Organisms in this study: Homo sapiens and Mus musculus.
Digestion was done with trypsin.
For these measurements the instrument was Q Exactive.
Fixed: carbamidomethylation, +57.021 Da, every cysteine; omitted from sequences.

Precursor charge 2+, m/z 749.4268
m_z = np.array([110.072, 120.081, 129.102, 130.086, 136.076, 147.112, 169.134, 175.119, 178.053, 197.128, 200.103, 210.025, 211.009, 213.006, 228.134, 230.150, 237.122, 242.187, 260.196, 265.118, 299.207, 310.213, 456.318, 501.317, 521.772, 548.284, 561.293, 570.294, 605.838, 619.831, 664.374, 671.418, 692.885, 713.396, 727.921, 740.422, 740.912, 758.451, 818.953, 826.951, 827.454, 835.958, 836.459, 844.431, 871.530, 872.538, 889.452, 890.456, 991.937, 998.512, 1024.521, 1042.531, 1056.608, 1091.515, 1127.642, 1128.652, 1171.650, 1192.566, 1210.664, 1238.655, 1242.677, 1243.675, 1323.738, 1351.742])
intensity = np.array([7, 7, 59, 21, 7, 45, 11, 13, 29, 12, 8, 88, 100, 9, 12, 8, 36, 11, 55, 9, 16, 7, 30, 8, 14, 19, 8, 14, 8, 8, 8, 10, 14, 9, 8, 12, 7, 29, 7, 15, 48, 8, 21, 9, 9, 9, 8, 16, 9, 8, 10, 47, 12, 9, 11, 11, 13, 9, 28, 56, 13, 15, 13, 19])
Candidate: IGGVTERMPTPVIK (99%)
Calculated mass: 1496.8385 Da | Error: +0.4 ppm | Backbone bonds with an ion: 10 of 13 | From protein: Fumarate hydratase, mitochondrial (FH, P07954) | Protein positions: 81-94 | Protein's organism: Homo sapiens
Peak identities: y1-H2O at 129.102, y1-NH3 at 130.086, y1 at 147.112, b3 at 228.134, y2-H2O at 242.187, y2 at 260.196, internal PVI at 310.213, y4 at 456.318, b10++ at 521.772, b11-H2O++ at 561.293, b11++ at 570.294, b12++ at 619.831, y12++ at 664.374, y13++ at 692.885, b7 at 713.396, prec-H2O++ at 740.422, prec-NH3++ at 740.912, b8 at 844.431, b10-H2O at 1024.521, b10 at 1042.531, y10 at 1171.650, a12 at 1210.664, b12 at 1238.655, a13 at 1323.738, b13 at 1351.742